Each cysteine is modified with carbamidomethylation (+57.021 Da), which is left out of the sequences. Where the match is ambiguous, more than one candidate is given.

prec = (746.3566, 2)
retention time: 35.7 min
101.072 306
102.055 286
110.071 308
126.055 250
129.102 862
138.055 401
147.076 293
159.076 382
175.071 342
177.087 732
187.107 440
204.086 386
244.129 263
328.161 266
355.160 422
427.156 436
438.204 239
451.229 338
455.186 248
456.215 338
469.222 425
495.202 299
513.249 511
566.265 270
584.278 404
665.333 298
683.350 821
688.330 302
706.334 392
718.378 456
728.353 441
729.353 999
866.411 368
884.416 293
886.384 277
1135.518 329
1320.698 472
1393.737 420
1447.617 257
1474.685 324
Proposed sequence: AAGGAGAQVGGSISSGSSA - fairly confident
Mods: none; Error: +1.7 ppm; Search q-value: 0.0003; Observed mass: 1490.699 Da
Peak identities: 101.072 [imm(Q)] | 159.076 [y2-H2O] | 177.087 [y2] | 328.161 [b5] | 438.204 [b7-H2O] | 456.215 [b7] | 495.202 [y6] | 566.265 [b8-H2O] | 584.278 [b8] | 665.333 [b9-H2O] | 683.350 [b9] | 866.411 [b12-H2O] | 884.416 [b12]

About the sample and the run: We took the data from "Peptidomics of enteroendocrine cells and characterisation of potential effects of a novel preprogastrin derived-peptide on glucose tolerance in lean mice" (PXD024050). The sample material stems from Mus musculus. Enzyme field: none; sample not digested. Data acquired on Q Exactive.